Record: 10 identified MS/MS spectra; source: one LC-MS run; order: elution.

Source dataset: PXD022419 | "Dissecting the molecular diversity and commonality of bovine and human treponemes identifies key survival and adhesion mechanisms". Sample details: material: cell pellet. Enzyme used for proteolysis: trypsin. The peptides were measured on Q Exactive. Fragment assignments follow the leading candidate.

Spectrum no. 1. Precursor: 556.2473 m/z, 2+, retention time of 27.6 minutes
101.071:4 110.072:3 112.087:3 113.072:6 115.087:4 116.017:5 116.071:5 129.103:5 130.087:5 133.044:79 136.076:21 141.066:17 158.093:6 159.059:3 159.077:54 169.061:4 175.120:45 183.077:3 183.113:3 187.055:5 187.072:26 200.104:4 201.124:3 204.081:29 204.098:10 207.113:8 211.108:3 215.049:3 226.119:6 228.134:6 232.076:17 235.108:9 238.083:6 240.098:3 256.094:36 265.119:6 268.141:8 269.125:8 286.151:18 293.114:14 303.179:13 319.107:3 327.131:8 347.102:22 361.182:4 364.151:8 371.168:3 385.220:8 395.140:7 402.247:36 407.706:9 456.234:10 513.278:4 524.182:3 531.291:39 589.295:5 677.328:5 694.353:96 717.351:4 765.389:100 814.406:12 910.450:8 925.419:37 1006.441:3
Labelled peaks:
- 175.12: y1 +R
- 303.18: y2 +Q
- 402.25: y3 +V
- 531.29: y4 +E
- 694.35: y5 +Y
- 765.39: y6 +A
- 925.42: y7 +C[Carbamidomethyl]
- 187.07: b2 +DA
- 347.10: b3 +C[Carbamidomethyl]
- 158.09: y1-NH3
- 286.15: y2-NH3
- 385.22: y3-NH3
- 513.28: y4-H2O
- 677.33: y5-NH3
- 169.06: b2-H2O
- 159.08: a2
- 319.11: a3
- 204.08: int(AC[Carbamidomethyl]-CO)
- 207.11: int(AY-CO)
- 228.13: int(VQ)
- 232.08: int(AC[Carbamidomethyl])
- 235.11: int(AY)
- 265.12: int(YE-CO)
- 293.11: int(YE)
- 364.15: int(AYE)
- 395.14: int(C[Carbamidomethyl]AY)
- 524.18: int(C[Carbamidomethyl]AYE)
- 101.07: imm(Q)
- 112.09: imm(R-NH3)
- 133.04: imm(C(cam))
- 136.08: imm(Y)
Sequences that fit:
- DAC[Carbamidomethyl]AYEVQR, 99%
Precursor mass error: +3.3 ppm
Intensity explained: 77%
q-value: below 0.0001

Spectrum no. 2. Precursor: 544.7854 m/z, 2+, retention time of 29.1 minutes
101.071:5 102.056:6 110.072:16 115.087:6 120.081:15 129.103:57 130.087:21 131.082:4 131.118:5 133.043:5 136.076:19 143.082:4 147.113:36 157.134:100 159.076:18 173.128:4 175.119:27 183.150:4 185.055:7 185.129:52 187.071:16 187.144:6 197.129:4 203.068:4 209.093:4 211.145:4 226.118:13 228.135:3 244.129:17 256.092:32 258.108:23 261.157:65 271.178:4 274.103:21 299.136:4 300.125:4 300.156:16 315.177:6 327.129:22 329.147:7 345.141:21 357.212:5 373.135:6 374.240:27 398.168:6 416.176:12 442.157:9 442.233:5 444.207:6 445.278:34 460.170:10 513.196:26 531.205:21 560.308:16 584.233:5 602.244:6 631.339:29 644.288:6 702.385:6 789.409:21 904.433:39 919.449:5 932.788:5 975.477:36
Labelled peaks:
- 147.11: y1 +K
- 261.16: y2 +N
- 374.24: y3 +L
- 445.28: y4 +A
- 560.31: y5 +D
- 631.34: y6 +A
- 702.39: y7 +A
- 789.41: y8 +S
- 904.43: y9 +D
- 975.48: y10 +A
- 185.13: b2 +IA
- 300.16: b3 +D
- 644.29: b7
- 129.10: y1-H2O
- 130.09: y1-NH3
- 244.13: y2-NH3
- 357.21: y3-NH3
- 444.21: y9-NH3(2+)
- 157.13: a2
- 115.09: int(AA-CO)
- 131.08: int(SA-CO)
- 143.08: int(AA)
- 159.08: int(SA)
- 185.06: int(DS-H2O)
- 187.07: int(AD)
- 203.07: int(DS)
- 228.14: int(LN)
- 256.09: int(ADS-H2O)
- 258.11: int(AAD)
- 274.10: int(ADS)
- 329.15: int(AADA)
- 345.14: int(ADSA)
Sequences that fit:
- IADSAADALNK, 99%
Precursor mass error: +4.9 ppm
Intensity explained: 72%
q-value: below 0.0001

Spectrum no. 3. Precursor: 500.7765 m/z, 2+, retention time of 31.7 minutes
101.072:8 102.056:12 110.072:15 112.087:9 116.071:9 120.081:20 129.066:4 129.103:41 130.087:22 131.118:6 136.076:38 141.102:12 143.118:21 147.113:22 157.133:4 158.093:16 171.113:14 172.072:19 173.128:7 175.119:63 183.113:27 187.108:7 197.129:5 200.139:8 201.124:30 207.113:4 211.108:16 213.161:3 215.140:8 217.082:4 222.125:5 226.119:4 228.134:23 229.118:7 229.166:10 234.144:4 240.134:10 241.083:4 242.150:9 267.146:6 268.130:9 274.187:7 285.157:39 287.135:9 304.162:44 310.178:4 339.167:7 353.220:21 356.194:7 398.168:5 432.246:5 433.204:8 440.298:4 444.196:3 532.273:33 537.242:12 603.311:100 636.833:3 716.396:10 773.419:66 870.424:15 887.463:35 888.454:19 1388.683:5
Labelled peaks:
- 175.12: y1 +R
- 304.16: y2 +E
- 433.20: y3 +E
- 532.27: y4 +V
- 603.31: y5 +A
- 716.40: y6 +L
- 773.42: y7 +G
- 887.46: y8 +N
- 228.13: b2 +IN
- 285.16: b3 +G
- 158.09: y1-NH3
- 287.14: y2-NH3
- 870.42: y8-NH3
- 211.11: b2-NH3
- 267.15: b3-H2O
- 268.13: b3-NH3
- 200.14: a2
- 143.12: int(GL-CO)
- 171.11: int(GL)
- 172.07: int(NG)
- 201.12: int(VE-CO)
- 229.12: int(VE)
- 242.15: int(GLA)
- 356.19: int(NGLA)
- 102.06: imm(E)
- 112.09: imm(R-NH3)
Sequences that fit:
- INGLAVEER, 98%
Precursor mass error: +3.5 ppm
Intensity explained: 62%

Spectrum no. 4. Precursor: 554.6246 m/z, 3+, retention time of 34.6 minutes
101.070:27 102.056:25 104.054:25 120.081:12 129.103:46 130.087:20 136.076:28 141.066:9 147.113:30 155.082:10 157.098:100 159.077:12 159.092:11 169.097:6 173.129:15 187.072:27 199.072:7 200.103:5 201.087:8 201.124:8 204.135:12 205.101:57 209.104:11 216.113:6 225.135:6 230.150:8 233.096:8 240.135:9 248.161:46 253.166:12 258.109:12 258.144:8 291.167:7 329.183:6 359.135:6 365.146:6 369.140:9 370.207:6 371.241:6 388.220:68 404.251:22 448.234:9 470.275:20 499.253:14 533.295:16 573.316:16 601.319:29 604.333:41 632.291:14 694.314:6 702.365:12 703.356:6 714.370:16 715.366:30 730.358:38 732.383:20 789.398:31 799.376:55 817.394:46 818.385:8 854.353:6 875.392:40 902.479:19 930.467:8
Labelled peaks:
- 147.11: y1 +K
- 248.16: y2 +T
- 404.25: y4 +GV
- 533.30: y5 +E
- 604.33: y6 +A
- 732.38: y7 +Q
- 470.28: b4
- 601.32: b5 +M
- 730.36: b6 +E
- 817.39: b7 +S
- 930.47: b8 +L
- 129.10: y1-H2O
- 130.09: y1-NH3
- 230.15: y2-H2O
- 258.14: y5-H2O(2+)
- 715.37: y7-NH3
- 253.17: b2-NH3
- 799.38: b7-H2O
- 371.24: a3
- 573.32: a5
- 702.37: a6
- 789.40: a7
- 902.48: a8
- 258.11: int(AEG)
- 329.18: int(SLQ)
- 101.07: imm(Q)
- 102.06: imm(E)
- 104.05: imm(M)
Sequences that fit:
- IREAMESLQAEGVTK, 99%
Precursor mass error: +3.9 ppm
Intensity explained: 53%
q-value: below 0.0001
Looks chimeric with: TMGWDEPSGK (2+, m/z 554.24): y2 204.14, b2 233.10, y3 291.17, y4 388.22, y6 632.29, y8 875.39

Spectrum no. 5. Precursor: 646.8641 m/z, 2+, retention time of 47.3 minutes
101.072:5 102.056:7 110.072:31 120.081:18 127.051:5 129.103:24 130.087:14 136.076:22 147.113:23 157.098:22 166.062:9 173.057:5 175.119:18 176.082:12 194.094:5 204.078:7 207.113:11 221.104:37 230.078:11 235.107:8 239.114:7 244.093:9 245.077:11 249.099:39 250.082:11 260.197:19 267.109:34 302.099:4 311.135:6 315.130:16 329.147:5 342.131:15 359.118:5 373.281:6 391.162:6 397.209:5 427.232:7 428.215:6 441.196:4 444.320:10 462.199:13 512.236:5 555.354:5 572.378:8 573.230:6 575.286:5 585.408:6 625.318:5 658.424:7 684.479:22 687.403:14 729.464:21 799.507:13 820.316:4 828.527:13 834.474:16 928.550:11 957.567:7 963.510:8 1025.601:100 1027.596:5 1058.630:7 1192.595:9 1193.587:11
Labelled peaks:
- 175.12: y1 +R
- 658.42: y6
- 729.46: y7 +A
- 828.53: y8 +V
- 957.57: y9 +E
- 1058.63: y10 +T
- 235.11: b2 +YA
- 207.11: a2
- 102.06: imm(E)
- 136.08: imm(Y)
Sequences that fit:
- YATEVAAIVVTR, 90%
Precursor mass error: +0.0 ppm
Intensity explained: 14%
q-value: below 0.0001
Looks chimeric with: VGGDEFDQAIIK (2+, m/z 646.33): y1 147.11, b2 157.10, y2 260.20, b4 329.15, y3 373.28, y4 444.32, y5 572.38, y6 687.40, y7 834.47, y8 963.51

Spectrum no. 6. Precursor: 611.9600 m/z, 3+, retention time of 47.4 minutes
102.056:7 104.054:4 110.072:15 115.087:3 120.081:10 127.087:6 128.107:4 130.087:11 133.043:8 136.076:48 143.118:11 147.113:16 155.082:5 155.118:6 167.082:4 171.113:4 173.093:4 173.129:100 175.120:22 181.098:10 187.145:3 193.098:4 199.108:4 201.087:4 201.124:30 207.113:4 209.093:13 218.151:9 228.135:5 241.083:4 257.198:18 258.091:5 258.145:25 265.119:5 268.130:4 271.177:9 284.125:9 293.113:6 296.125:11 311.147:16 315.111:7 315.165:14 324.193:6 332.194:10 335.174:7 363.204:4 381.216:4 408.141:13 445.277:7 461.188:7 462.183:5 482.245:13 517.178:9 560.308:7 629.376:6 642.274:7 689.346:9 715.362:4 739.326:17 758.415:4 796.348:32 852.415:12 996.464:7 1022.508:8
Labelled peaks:
- 175.12: y1 +R
- 629.38: y6
- 758.42: y7 +E
- 201.09: b2 +AE
- 271.18: y2-NH3
- 284.13: b3-H2O
- 173.09: a2
- 102.06: imm(E)
- 133.04: imm(C(cam))
Sequences that fit:
- AETLC[Carbamidomethyl]QNVC[Carbamidomethyl]EGVNAIR, 90%
Precursor mass error: +4.0 ppm
Intensity explained: 10%
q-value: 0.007
Looks chimeric with: SLGLYEDLNAK (2+, m/z 611.82): y1 147.11, b2 201.12, y2 218.15, b3 258.15, y3 332.19, y4 445.28, y6 689.35, y7 852.42

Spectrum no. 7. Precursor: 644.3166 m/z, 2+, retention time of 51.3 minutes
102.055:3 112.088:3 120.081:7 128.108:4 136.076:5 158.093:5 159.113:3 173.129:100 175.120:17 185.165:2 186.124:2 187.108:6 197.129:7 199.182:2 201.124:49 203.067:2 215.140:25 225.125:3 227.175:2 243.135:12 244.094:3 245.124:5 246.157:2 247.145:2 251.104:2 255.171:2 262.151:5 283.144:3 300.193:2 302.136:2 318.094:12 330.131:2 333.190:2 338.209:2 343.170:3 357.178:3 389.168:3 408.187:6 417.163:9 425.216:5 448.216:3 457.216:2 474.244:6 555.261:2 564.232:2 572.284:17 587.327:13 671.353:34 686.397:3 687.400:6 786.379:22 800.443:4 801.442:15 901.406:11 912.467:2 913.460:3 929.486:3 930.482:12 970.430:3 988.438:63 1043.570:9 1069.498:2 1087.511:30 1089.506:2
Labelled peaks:
- 175.12: y1 +R
- 262.15: y2 +S
- 425.22: y3 +Y
- 572.28: y4 +F
- 671.35: y5 +V
- 786.38: y6 +D
- 901.41: y7 +D
- 988.44: y8 +S
- 1087.51: y9 +V
- 201.12: b2 +SL
- 300.19: b3 +V
- 158.09: y1-NH3
- 245.12: y2-NH3
- 408.19: y3-NH3
- 555.26: y4-NH3
- 970.43: y8-H2O
- 1069.50: y9-H2O
- 173.13: a2
- 159.11: int(VS-CO)
- 187.11: int(VS)
- 203.07: int(SD)
- 247.15: int(VF)
- 251.10: int(YS)
- 302.14: int(VSD)
- 318.09: int(SDD)
- 330.13: int(DDV)
- 417.16: int(VSDD)
- 112.09: imm(R-NH3)
- 120.08: imm(F)
- 136.08: imm(Y)
Sequences that fit:
- SLVSDDVFYSR, 99%
Precursor mass error: +3.4 ppm
Intensity explained: 72%
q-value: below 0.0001
Looks chimeric with: ELLENVINNAR (2+, m/z 642.85): b2 243.14, y2 246.16, y4 474.24, y5 587.33, y6 686.40, y7 800.44, y8 929.49

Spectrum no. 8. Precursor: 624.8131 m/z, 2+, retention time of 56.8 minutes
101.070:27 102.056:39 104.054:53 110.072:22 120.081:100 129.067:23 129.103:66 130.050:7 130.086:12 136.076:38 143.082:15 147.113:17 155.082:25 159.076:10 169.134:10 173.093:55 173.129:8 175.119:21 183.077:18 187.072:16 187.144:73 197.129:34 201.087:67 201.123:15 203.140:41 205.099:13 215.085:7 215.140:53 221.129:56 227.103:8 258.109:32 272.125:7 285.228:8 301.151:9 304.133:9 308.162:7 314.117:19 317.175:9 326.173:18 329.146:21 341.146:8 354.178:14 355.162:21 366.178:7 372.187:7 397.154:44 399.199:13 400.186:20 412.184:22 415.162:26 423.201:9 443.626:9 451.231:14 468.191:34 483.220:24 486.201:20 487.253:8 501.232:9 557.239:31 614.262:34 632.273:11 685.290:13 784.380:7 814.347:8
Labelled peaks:
- 203.14: y2 +IA
- 201.09: b2 +EA
- 632.27: b7
- 183.08: b2-H2O
- 314.12: b3-H2O
- 415.16: b4-H2O
- 486.20: b5-H2O
- 557.24: b6-H2O
- 614.26: b7-H2O
- 685.29: b8-H2O
- 814.35: b9-H2O
- 102.06: a1
- 173.09: a2
- 304.13: a3
- 258.11: int(GAE)
- 301.15: int(TAAG)
- 329.15: int(AGAE)
- 104.05: imm(M)
Sequences that fit:
- EAMTAAGAEITIA, 90%
Precursor mass error: +3.9 ppm
Intensity explained: 34%
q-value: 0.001

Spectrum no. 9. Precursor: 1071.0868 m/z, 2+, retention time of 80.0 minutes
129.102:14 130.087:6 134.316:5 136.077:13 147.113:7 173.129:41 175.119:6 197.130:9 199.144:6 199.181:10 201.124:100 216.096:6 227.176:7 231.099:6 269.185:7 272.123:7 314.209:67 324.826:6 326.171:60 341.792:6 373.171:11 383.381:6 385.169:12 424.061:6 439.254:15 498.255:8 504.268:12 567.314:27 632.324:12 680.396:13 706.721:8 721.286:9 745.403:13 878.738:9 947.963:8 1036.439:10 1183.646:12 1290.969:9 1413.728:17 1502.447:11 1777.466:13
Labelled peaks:
- 147.11: y1 +K
- 504.27: y4 +IED
- 632.32: y5 +Q
- 745.40: y6 +I
- 1183.65: y10
- 1413.73: y12 +TE
- 201.12: b2 +SL
- 314.21: b3 +L
- 129.10: y1-H2O
- 130.09: y1-NH3
- 373.17: y3-H2O
- 173.13: a2
- 199.18: int(LL-CO)
- 227.18: int(LL)
- 231.10: int(TE)
- 326.17: int(PID)
- 439.25: int(LPID)
- 567.31: int(PIDIQ)
- 680.40: int(PIDIQI)
Sequences that fit:
- SLLLSDVTELPIDIQIEDK, 90%
Precursor mass error: +3.5 ppm
Intensity explained: 71%
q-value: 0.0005

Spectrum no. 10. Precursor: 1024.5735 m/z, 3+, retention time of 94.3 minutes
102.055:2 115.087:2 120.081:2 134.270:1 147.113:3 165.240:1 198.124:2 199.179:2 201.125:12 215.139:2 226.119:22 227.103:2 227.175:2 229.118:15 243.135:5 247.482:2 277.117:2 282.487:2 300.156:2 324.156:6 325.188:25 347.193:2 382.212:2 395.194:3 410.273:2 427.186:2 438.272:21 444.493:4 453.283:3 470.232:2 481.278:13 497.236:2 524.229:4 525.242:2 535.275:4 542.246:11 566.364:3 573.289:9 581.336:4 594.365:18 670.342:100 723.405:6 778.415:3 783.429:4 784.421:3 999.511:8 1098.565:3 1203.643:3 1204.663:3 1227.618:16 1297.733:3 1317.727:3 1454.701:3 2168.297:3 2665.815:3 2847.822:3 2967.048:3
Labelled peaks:
- 147.11: y1 +K
- 347.19: y3 +AE
- 573.29: y5 +PE
- 670.34: y6 +P
- 783.43: y7 +L
- 382.21: b4
- 481.28: b5 +V
- 594.37: b6 +I
- 453.28: a5
- 566.36: a6
- 324.16: int(PPE)
- 325.19: int(VPQ)
- 395.19: int(PPEA)
- 427.19: int(PEAE)
- 438.27: int(PQVI)
- 497.24: int(PPNST)
- 102.06: imm(E)
- 120.08: imm(F)
Sequences that fit:
- GVPQVIPPNSTLIFEVELLEILPPEAEK, 90%
Precursor mass error: +4.7 ppm
Intensity explained: 56%
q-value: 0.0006